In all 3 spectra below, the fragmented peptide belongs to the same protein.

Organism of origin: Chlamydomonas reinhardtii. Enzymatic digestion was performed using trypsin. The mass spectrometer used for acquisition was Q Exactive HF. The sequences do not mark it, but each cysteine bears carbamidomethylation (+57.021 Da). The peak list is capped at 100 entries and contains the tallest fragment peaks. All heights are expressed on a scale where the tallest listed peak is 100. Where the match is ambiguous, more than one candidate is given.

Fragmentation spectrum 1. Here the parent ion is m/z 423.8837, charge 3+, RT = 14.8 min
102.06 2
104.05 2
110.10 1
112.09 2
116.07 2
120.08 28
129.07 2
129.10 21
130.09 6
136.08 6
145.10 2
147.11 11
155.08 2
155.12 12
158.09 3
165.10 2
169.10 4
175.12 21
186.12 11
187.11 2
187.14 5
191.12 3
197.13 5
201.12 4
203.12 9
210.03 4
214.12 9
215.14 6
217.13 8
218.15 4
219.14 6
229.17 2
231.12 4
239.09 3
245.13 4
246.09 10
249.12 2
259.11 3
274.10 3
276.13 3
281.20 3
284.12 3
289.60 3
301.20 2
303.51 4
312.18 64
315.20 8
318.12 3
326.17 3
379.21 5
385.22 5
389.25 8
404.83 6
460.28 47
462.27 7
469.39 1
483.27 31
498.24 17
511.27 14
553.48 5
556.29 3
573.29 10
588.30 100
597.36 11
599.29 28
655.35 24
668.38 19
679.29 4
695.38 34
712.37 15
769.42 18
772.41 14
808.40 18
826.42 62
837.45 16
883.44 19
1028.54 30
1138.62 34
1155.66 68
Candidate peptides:
1. VMNVNLTADHR (prob. 0.99)
Fragment matches: 175.12: y1+, 312.18: y2+, 498.24: y4+, 599.29: y5+, 712.37: y6+, 826.42: y7+, 231.12: b2+, 158.09: y1-NH3+, 808.40: y7-H2O+, 511.27: y9-H2O++, 203.12: a2+, 104.05: imm(M), 112.09: imm(R-NH3)

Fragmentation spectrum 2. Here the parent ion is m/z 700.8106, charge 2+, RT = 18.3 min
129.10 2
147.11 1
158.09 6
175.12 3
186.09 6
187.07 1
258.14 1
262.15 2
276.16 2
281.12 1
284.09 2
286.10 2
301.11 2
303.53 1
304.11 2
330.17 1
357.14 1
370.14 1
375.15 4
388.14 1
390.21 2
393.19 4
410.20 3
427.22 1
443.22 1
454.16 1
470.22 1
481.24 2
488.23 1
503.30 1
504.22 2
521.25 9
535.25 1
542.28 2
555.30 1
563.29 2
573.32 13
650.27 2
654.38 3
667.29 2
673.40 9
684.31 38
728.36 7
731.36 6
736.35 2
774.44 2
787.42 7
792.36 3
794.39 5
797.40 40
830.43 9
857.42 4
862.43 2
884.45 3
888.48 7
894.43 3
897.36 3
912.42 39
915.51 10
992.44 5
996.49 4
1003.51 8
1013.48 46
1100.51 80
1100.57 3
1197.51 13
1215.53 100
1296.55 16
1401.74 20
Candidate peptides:
1. NADSTDLYQMSR (prob. 0.99)
Fragment matches: 175.12: y1+, 262.15: y2+, 393.19: y3+, 521.25: y4+, 684.31: y5+, 797.40: y6+, 912.42: y7+, 1013.48: y8+, 1100.51: y9+, 1215.53: y10+, 186.09: b2+, 301.11: b3+, 388.14: b4+, 504.22: y4-NH3+, 667.29: y5-NH3+, 1197.51: y10-H2O+, 284.09: b3-NH3+, 370.14: b4-H2O+, 158.09: a2+, 187.07: AD internal, 286.10: DST-H2O internal, 304.11: DST internal, 375.15: ADST internal

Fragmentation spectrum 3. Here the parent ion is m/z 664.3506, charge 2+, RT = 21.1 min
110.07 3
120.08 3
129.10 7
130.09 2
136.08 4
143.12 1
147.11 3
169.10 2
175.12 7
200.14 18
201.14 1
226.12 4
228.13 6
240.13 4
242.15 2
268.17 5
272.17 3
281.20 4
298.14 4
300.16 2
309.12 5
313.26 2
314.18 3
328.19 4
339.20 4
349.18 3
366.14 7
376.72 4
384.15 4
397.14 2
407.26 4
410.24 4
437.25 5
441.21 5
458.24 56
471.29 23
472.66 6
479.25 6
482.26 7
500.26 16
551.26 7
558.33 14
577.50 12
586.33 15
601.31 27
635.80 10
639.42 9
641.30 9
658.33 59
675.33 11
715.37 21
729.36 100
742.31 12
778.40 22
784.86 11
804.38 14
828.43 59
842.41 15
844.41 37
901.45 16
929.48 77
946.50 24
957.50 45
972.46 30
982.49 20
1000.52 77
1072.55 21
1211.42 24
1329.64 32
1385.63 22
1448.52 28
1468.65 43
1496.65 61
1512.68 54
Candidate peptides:
1. VDLATVAGTGPNGR (prob. 0.99)
Fragment matches: 175.12: y1+, 601.31: y6+, 658.33: y7+, 729.36: y8+, 929.48: y10+, 1000.52: y11+, 328.19: b3+, 500.26: b5+, 828.43: b9+, 641.30: y7-NH3+, 982.49: y11-H2O+, 482.26: b5-H2O+, 228.13: VAG internal

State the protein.
Dihydrolipoamide acetyltransferase component of pyruvate dehydrogenase complex (CHLRE_03g158900v5, A0A2K3DW88).

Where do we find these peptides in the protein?
VDLATVAGTGPNGR (201-214), NADSTDLYQMSR (376-387), VMNVNLTADHR (458-468).

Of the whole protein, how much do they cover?
7%, that is 37 of 494 residues.